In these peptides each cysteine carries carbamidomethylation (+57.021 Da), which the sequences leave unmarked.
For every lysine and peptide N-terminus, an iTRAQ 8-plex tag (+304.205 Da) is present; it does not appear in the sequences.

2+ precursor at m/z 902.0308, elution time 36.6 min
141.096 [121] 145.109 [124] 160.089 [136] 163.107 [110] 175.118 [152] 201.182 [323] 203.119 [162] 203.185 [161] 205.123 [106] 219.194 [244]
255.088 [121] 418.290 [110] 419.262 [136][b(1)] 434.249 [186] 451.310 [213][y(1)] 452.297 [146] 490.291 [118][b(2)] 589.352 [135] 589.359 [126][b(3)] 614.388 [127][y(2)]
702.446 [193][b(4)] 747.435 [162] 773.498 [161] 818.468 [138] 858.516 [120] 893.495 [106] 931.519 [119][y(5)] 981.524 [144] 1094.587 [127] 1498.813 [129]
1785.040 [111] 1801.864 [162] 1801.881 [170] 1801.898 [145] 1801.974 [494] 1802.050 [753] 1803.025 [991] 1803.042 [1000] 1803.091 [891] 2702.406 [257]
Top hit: NAVLAVMSVYK
Confidence: strong
PTMs: only the fixed ones
Elemental formula: C68[13C]14H139N19[15N]2O21S
Calculated monoisotopic mass: 1802.0586 Da
Measured neutral mass: 1802.047 Da

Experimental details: Origin (species): Arachis hypogaea. Sample conditions: run type: fraction series; material: shell; extract: high-pH reversed-phase peptide fraction; itraq channels: mixed treatment conditions. The protease here was trypsin. Measurements were performed with TripleTOF 5600 as the instrument.